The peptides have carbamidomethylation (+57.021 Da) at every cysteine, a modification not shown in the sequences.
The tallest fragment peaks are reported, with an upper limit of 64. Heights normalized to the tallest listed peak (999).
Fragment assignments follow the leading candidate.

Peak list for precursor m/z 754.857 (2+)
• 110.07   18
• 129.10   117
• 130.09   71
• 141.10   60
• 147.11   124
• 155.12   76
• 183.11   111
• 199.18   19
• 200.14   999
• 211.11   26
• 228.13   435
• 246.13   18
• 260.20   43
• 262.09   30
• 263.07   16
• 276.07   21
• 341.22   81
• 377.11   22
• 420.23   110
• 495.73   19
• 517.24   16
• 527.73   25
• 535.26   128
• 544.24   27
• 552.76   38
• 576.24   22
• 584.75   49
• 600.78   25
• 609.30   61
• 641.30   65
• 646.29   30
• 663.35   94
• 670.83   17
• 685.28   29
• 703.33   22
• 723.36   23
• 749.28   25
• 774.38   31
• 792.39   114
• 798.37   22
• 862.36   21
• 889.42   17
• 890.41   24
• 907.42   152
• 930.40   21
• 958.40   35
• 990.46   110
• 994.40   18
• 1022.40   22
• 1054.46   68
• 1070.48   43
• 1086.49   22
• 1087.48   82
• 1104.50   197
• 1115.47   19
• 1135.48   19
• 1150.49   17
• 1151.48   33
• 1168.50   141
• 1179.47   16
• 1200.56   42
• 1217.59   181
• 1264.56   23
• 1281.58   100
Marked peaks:
| m/z | ion |
|---|---|
| 147.11 | y1 +K |
| 260.20 | y2 +L |
| 420.23 | y3 +C |
| 535.26 | y4 +D |
| 663.35 | y5 +K |
| 792.39 | y6 +E |
| 907.42 | y7 +D |
| 1054.46 | y8 +M(ox) |
| 527.73 | y8²⁺ |
| 1168.50 | y9 +N |
| 584.75 | y9²⁺ |
| 1281.58 | y10 +L |
| 641.30 | y10²⁺ |
| 228.13 | b2 +NI |
| 341.22 | b3 +L |
| 129.10 | y1-H2O |
| 130.09 | y1-NH3 |
| 517.24 | y4-H2O |
| 774.38 | y6-H2O |
| 889.42 | y7-H2O |
| 990.46 | y8-CH4SO |
| 495.73 | y8-CH4SO²⁺ |
| 1104.50 | y9-CH4SO |
| 1150.49 | y9-H2O |
| 1151.48 | y9-NH3 |
| 552.76 | y9-CH4SO²⁺ |
| 576.24 | y9-NH3²⁺ |
| 1217.59 | y10-CH4SO |
| 1264.56 | y10-NH3 |
| 609.30 | y10-CH4SO²⁺ |
| 211.11 | b2-NH3 |
| 200.14 | a2 |
| 262.09 | int. NM(ox) |
| 263.07 | int. M(ox)D |
| 276.07 | int. DC |
| 377.11 | int. NM(ox)D |
What it could be:
- NILNM(ox)DEKDCLK: 99%
Backbone bonds with an ion: 10 of 11; Neutral mass: 1507.699 Da; Residues the ladder does not order: N1-I2

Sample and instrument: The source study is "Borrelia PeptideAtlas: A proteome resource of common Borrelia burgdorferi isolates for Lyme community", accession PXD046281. Taxon: Borreliella burgdorferi. Conditions of this sample: run type: fraction series; strain: B31-5A4; extract: total proteome, high pH reversed-phase fractionation; fraction: fraction 11.